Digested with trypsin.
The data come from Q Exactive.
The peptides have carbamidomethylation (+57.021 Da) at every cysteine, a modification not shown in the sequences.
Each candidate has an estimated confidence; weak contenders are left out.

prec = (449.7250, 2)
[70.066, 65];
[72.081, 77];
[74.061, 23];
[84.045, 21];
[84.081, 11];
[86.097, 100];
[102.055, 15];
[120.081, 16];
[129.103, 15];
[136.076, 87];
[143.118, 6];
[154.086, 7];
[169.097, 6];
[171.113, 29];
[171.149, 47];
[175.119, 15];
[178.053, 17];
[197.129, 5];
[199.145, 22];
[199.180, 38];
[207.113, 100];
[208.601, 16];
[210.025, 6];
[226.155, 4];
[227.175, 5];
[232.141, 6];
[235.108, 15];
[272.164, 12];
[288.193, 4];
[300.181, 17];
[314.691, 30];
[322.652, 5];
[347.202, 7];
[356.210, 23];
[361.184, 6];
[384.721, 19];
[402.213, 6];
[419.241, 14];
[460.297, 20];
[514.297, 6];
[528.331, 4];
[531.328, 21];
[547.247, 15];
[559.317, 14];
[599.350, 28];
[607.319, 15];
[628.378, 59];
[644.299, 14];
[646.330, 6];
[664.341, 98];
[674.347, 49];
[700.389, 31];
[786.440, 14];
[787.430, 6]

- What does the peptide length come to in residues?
  It contains 8 residues.

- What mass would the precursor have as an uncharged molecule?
  897.435 Da = 2 × (m/z − 1.00728).

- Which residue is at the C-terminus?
  Residue: arginine (R).

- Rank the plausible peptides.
  1) AYGSTPFR	0.90

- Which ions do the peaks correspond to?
  - 70.07: immonium P
- 74.06: immonium T
- 120.08: immonium F
- 136.08: immonium Y
- 175.12: y_1
- 207.11: a_2
- 235.11: b_2
- 402.21: y_3-NH3
- 419.24: y_3
- 607.32: y_5
- 646.33: y_6-H2O
- 664.34: y_6

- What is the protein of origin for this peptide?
  Terpene synthase (RAM_06720, A0A9R0U6P5), residues 371 to 378.